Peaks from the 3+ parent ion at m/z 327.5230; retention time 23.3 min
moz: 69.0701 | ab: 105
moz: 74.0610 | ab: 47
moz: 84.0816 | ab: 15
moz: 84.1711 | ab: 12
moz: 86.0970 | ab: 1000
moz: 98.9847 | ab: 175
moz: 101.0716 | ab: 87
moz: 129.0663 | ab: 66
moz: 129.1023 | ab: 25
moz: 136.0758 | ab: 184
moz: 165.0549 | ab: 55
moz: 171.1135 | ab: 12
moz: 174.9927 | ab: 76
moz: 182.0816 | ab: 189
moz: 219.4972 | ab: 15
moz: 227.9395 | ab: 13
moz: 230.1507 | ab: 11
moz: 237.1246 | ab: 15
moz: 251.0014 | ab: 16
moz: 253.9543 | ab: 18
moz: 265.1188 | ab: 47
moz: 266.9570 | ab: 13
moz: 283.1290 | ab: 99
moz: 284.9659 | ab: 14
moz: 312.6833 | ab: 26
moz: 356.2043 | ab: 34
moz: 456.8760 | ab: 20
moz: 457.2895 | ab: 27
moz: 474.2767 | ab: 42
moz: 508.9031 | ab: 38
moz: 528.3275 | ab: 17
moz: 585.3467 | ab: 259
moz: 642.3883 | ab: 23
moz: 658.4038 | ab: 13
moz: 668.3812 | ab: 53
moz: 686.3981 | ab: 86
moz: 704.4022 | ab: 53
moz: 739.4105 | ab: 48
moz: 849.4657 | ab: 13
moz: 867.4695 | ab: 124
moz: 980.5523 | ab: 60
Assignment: IGAARTKTY, probability 0.99
Precursor error: +2.1 ppm
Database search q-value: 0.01
Protein: PRELI domain containing protein 3B (PRELID3B, Q9Y3B1)
Position in protein: 69-77
Taxon: Homo sapiens
Precursor neutral mass: 979.547 Da
Residues the ladder does not order: A4-K7
Labelled peaks:
immonium T	74.0610
immonium K-NH3	84.0816
immonium L/I	86.0970
internal GA-CO	101.0716
internal GA	129.0663
immonium Y	136.0758
b2	171.1135
y1	182.0816
internal TK	230.1507
y2-H2O	265.1188
y2	283.1290
internal GAAR	356.2043
internal ARTK	457.2895
y6	739.4105
y8-H2O	849.4657
y8	867.4695
p	980.5523

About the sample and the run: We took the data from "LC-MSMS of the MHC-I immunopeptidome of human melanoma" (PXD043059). The sample is from Homo sapiens. Sample details: extract: MHC class I immunoprecipitated peptides. Digestion protocol: none (no protease). Which instrument? orbitrap.